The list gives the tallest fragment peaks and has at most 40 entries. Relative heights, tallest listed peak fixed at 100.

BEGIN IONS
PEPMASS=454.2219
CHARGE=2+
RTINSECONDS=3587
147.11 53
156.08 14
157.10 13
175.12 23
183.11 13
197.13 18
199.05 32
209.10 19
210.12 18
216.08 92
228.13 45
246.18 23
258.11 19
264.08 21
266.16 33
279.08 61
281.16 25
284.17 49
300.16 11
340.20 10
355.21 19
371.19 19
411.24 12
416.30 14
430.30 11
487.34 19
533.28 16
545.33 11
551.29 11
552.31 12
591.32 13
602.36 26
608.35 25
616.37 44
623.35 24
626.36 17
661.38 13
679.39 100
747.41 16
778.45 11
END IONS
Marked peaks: y1 at 147.11, y6 at 616.37, y2 at 246.18, a2 at 264.08, y7 at 747.41, y4 at 430.30, y5 at 545.33
Proposed sequence: C(+57.02)MADALVK
Chance of being right: 99%
Modifications: carbamidomethylation on C1 | Matched intensity: 17% | Bond coverage: 6 of 7 | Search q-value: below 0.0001 | Protein's organism: Rattus norvegicus | Measured neutral mass: 906.429 Da | Residues whose order the peaks leave open: A5-L6

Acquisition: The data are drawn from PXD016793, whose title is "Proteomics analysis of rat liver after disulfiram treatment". The biological source of the sample is Rattus norvegicus. Sample conditions: strain: Sprague-Dawley; material: liver; treatment: disulfiram; dose: 100 mg/kg body weight; medium: standard diet; time: 12 weeks. Proteins were proteolysed with trypsin. MS/MS on Q Exactive, fragmentation by HCD.